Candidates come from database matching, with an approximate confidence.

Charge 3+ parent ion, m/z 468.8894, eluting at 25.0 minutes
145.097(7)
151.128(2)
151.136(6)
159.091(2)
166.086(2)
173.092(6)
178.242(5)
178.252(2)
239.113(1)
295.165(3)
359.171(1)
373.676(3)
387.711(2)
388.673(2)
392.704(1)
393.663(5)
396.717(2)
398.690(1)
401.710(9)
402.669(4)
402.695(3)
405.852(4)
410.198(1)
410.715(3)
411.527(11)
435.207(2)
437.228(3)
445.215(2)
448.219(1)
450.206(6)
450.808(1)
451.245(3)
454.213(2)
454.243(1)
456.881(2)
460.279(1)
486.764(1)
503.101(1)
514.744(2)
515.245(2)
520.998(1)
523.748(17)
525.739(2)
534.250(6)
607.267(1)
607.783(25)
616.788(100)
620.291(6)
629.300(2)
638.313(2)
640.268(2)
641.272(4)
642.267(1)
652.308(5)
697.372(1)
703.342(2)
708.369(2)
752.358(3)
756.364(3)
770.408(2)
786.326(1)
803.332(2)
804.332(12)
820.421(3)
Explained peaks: y1 +F = 166.086, y6^2+ = 373.676, y9^2+ +GKD = 523.748, y10^2+ +W = 616.788, y10^3+ = 411.527, y11^2+ +A = 652.308, y11^3+ = 435.207, b2 +TA = 173.092, b3 +W = 359.171, b7^2+ = 398.690, b11^2+ = 620.291, y9-H2O^2+ = 514.744, y10-H2O^2+ = 607.783, a2 = 145.097, imm. W = 159.091, y9-H2O^2+ 13C = 515.245
Hits:
1) TAWGKDHEKDAF (0.99)
PTMs: none | Theoretical neutral mass: 1403.6470 Da | Error: -0.4 ppm | Bond coverage: 6 of 11 | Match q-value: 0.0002 | From protein: Nicotinamide phosphoribosyltransferase (NAMPT, P43490) | Location: 251-262 | Residues whose order the peaks leave open: G4-D6, E8-A11

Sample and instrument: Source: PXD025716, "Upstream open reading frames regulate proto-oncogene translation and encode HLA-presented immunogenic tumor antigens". Species of origin: Homo sapiens. The experiment did not involve protease digestion of the sample. How were the ions fragmented? By CID.